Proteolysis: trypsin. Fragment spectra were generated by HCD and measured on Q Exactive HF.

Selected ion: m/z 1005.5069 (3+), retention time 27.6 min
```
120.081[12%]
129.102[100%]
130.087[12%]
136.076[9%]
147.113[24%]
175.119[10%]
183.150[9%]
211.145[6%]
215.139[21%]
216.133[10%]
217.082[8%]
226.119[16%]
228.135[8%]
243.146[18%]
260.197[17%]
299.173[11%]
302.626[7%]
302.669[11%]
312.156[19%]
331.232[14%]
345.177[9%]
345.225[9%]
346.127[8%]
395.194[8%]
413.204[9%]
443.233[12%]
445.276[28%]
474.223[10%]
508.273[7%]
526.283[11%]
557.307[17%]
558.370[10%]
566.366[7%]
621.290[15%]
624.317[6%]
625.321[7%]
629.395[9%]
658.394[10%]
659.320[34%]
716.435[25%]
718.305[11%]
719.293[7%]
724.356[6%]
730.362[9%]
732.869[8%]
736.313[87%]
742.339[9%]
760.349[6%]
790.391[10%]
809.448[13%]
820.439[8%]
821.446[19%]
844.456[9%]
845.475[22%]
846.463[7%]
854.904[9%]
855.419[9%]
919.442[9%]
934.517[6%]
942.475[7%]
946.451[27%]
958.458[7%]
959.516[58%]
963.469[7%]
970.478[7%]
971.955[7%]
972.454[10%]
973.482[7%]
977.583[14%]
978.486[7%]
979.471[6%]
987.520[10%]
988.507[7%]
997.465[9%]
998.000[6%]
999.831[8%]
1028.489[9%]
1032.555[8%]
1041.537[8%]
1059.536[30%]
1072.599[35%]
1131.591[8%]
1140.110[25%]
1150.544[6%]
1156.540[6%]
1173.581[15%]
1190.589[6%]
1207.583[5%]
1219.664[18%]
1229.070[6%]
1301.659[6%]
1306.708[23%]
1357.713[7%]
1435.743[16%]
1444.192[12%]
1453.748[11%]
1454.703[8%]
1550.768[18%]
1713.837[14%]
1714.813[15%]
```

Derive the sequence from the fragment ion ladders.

The neutral mass calculated from the precursor m/z 1005.5069 and charge 3+ is 3013.499 Da.

With water plus a proton (19.018) as the starting point, the y ladder from the C-terminus reads:
y1 147.113: +128.095 = K
y2 260.197: +113.084 = L/I
y3 331.232: +71.035 = A
y4 445.276: +114.044 = N
y5 558.370: +113.094 = L/I
y6 629.395: +71.025 = A
y7 716.435: +87.040 = S
y8 845.475: +129.040 = E
y9 959.516: +114.041 = N
y10 1072.599: +113.083 = L/I
y11 1219.664: +147.065 = F
y12 1306.708: +87.044 = S
y13 1435.743: +129.035 = E
y14 1550.768: +115.025 = D
y15 1713.837: +163.069 = Y
Intact peptide (MH+) less the final y ion: 1300.67 = residues not identified by this step

b series read N-terminus first; origin at a proton (1.007):
b2 216.133: +215.126 = perhaps K + S (order unknown)
b3 345.177: +129.044 = E
b4 474.223: +129.046 = E
b5 621.290: +147.067 = F
b6 736.313: +115.023 = D
b8 946.451: +210.138 = perhaps L/I + P (order unknown)
b9 1059.536: +113.085 = L/I
b10 1173.581: +114.045 = N
b11 1301.659: +128.078 = K

The steps fix [215.126 Da]EEFD[210.138 Da]LNKYDESFLNESALNALK, where a mass stands for residues that they leave open. Mass does not tell L from I, so L stands for either.

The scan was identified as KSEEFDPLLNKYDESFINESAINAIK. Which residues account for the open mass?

215.126 Da is KS, whose residues add up to 215.127.
210.138 Da is PL, whose residues add up to 210.137.
Calculated mass 3013.492 Da; observed 3013.499 Da.

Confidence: 99%
Identified fragments: 129.102 [y1-H2O]; 736.313 [b6]; 959.516 [y9]; 1072.599 [y10]; 1059.536 [b9]; 445.276 [y4]; 946.451 [b8]; 716.435 [y7]; 1140.110 [y20^2]; 147.113 [y1]; 1306.708 [y12]; 845.475 [y8]; 1219.664 [y11]; 1550.768 [y14]; 243.146 [internal-NK]; 260.197 [y2]; 1435.743 [y13]; 1173.581 [b10]; 621.290 [b5]; 1713.837 [y15]; 331.232 [y3]; 120.081 [F immonium]; 130.087 [y1-NH3]; 299.173 [internal-AIN]; 718.305 [b6-H2O]; 790.391 [b13^2]; 558.370 [y5]; 216.133 [b2]; 972.454 [b16^2+i]; 474.223 [b4]; 854.904 [b14^2]; 629.395 [y6]; 1028.489 [b17^2]; 136.076 [Y immonium]; 345.177 [b3]; 183.150 [internal-PL-CO]; 1131.591 [y20-NH3^2]; 228.135 [internal-LN]; 732.869 [b12^2]; 346.127 [internal-SEE]; 217.082 [internal-SE]; 999.831 [p-NH3^3]; 1041.537 [b9-H2O]; 719.293 [b6-NH3]; 566.366 [internal-PLLNK]; 971.955 [b16^2]; 942.475 [y9-NH3]; 978.486 [y17^2]; 211.145 [internal-PL]; 724.356 [b12-NH3^2]; 1229.070 [b21^2]; 1156.540 [b10-NH3]; 1301.659 [b11]